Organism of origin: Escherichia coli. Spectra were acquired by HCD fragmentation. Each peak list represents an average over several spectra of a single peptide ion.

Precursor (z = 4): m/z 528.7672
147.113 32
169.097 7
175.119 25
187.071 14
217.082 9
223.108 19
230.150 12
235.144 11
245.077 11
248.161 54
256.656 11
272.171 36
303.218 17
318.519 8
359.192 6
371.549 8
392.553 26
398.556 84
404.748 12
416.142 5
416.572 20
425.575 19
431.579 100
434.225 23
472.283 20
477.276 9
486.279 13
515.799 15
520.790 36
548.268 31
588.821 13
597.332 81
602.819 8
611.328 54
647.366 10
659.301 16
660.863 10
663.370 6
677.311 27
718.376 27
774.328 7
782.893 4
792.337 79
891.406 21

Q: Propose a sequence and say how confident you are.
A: RAQRPAKYSYVDENGETK (0.99)

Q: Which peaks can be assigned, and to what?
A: {"792.34": "y(7)", "248.16": "y(2)", "611.33": "b(10)²⁺", "520.79": "b(9)-H2O²⁺", "147.11": "y(1)", "548.27": "y(5)", "718.38": "b(12)²⁺", "677.31": "y(6)", "434.23": "y(4)", "891.41": "y(8)", "659.30": "y(6)-H2O", "187.07": "internal GE", "486.28": "b(8)²⁺", "230.15": "y(2)-H2O", "404.75": "b(7)²⁺", "256.66": "b(4)²⁺", "245.08": "internal DE", "660.86": "b(11)²⁺", "477.28": "b(8)-H2O²⁺", "217.08": "internal DE-CO", "602.82": "b(10)-NH3²⁺", "774.33": "y(7)-H2O", "169.10": "internal PA", "359.19": "y(3)-H2O", "663.37": "b(6)-NH3", "416.14": "internal DENG", "782.89": "b(13)²⁺"}

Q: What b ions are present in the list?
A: b4, b7, b8, b10, b11, b12 and b13.

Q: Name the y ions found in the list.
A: y1, y2, y4, y5, y6, y7 and y8.

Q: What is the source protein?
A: DNA-binding protein H-NS (hns, P0ACF8), residues 90 to 107.

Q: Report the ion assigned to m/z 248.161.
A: That's y(2) at m/z 248.161, in other words the last 2 residues (TK), charge 1+.